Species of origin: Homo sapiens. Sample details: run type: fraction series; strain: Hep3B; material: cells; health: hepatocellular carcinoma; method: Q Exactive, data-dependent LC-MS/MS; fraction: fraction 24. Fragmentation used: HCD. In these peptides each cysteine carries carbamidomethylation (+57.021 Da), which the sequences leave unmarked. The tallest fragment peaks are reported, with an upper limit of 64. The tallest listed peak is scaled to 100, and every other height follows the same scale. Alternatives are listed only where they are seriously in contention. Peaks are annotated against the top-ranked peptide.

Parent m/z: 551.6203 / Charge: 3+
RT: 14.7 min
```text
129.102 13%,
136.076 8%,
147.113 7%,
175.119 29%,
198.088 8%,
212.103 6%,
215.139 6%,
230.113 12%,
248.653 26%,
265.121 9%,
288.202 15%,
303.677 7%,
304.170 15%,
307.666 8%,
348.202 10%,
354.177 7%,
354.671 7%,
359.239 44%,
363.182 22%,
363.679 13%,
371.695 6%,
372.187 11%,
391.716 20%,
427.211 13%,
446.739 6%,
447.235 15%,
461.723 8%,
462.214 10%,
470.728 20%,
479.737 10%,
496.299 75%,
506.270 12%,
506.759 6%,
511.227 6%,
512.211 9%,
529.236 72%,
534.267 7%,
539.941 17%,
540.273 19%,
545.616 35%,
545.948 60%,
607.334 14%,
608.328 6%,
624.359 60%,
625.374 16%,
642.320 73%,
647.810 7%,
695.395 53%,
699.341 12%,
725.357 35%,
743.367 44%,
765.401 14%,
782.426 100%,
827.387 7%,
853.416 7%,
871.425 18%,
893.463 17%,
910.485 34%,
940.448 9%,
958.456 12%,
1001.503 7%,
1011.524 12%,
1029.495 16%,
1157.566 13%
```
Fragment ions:
y7+ 782.426
y4+ 496.299
b5+ 642.320
b4+ 529.236
y5+ 624.359
parent-NH3+++ 545.948
y6+ 695.395
b6+ 743.367
y3+ 359.239
b6-H2O+ 725.357
parent-H2O+++ 545.616
y8+ 910.485
y1+ 175.119
y4++ 248.653
b6-H2O++ 363.182
b8-H2O++ 470.728
y7++ 391.716
b7+ 871.425
y8-NH3+ 893.463
b9+ 1029.495
y8-NH3++ 447.235
y5-NH3++ 304.170
y2+ 288.202
y5-NH3+ 607.334
y7-NH3+ 765.401
b7-H2O++ 427.211
TQ internal 230.113
b8+ 958.456
y9+ 1011.524
y9++ 506.270
b6++ 372.187
b8++ 479.737
y6++ 348.202
b4++ 265.121
b8-H2O+ 940.448
b4-NH3+ 512.211
b7-H2O+ 853.416
a9+ 1001.503
b11++ 647.810
IT internal 215.139
TQ-H2O internal 212.103
y8-H2O++ 446.739
b4-H2O+ 511.227
Call: QREDITQSAQHALR 99%
Molecular formula: C67H113N25O24
Mass error: +0.0 ppm
Source protein: Interleukin enhancer-binding factor 3 (ILF3, Q12906)
Protein positions: 310-323
Species: Homo sapiens
Observed mass: 1651.839 Da
Stretches of unproven order: Q1-D4